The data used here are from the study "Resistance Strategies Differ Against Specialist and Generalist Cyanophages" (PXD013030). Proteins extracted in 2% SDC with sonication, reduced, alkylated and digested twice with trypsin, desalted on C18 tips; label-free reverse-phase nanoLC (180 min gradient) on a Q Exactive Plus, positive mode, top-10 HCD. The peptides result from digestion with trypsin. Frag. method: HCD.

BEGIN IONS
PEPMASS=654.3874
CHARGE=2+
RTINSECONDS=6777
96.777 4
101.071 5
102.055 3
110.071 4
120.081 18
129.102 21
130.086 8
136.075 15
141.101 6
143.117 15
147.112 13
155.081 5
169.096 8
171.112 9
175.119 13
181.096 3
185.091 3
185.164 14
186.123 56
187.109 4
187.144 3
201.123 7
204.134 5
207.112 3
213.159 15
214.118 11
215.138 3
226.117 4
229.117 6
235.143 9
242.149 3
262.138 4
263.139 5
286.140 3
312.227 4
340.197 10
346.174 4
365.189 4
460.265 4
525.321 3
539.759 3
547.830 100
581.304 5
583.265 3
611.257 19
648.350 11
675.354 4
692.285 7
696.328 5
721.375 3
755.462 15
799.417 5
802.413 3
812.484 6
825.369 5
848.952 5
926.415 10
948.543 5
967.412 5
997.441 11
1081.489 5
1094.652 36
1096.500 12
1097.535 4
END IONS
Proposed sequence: NVPGK[Carbamidomethyl]PGLLLDK
Reliability: 0.35
Identified fragments:
  147.112 y1
  262.138 y2
  755.462 y7
  1094.652 y10
  547.830 y10++
  214.118 b2
  129.102 y1-H2O
  130.086 y1-NH3
  186.123 a2
  340.197 int(PGK[Carbamidomethyl])